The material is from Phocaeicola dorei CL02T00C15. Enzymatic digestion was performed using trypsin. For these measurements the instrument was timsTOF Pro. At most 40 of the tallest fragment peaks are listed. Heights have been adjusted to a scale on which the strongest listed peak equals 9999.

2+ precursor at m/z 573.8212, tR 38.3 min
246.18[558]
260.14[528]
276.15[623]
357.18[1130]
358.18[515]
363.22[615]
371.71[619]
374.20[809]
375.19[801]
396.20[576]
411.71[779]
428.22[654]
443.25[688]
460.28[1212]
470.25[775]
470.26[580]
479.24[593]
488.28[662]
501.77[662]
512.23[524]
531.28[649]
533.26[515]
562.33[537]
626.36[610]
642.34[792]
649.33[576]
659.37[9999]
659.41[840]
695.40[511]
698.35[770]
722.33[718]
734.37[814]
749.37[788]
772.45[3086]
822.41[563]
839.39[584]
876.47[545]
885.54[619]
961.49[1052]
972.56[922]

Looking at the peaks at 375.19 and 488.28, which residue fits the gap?
The observed gap, 113.09, agrees with the residue mass of leucine or isoleucine (L/I), 113.08.

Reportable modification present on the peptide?
No, there is none to report.

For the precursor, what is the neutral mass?
1145.628 Da, where the mass equals 2 times (m/z − 1.00728).

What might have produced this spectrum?
1. SSSILPSITNK, high

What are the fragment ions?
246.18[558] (?)
260.14[528] (?)
276.15[623] (?)
357.18[1130] (b4-H2O+)
358.18[515] (?)
363.22[615] (?)
371.71[619] (?)
374.20[809] (?)
375.19[801] (b4+)
396.20[576] (?)
411.71[779] (?)
428.22[654] (?)
443.25[688] (?)
460.28[1212] (a5+)
470.25[775] (?)
470.26[580] (b5-H2O+)
479.24[593] (?)
488.28[662] (b5+)
501.77[662] (?)
512.23[524] (?)
531.28[649] (?)
533.26[515] (?)
562.33[537] (y5+)
626.36[610] (?)
642.34[792] (y6-NH3+)
649.33[576] (?)
659.37[9999] (y6+)
659.41[840] (?)
695.40[511] (?)
698.35[770] (?)
722.33[718] (?)
734.37[814] (?)
749.37[788] (?)
772.45[3086] (y7+)
822.41[563] (?)
839.39[584] (?)
876.47[545] (?)
885.54[619] (y8+)
961.49[1052] (?)
972.56[922] (y9+)

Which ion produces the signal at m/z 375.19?
The m/z 375.19 peak is b4+, meaning the first 4 residues (SSSI), charge 1+.

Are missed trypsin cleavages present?
Zero missed sites.

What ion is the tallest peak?
The signal at m/z 659.37 is annotated y6+: the last 6 residues (PSITNK), charge 1+.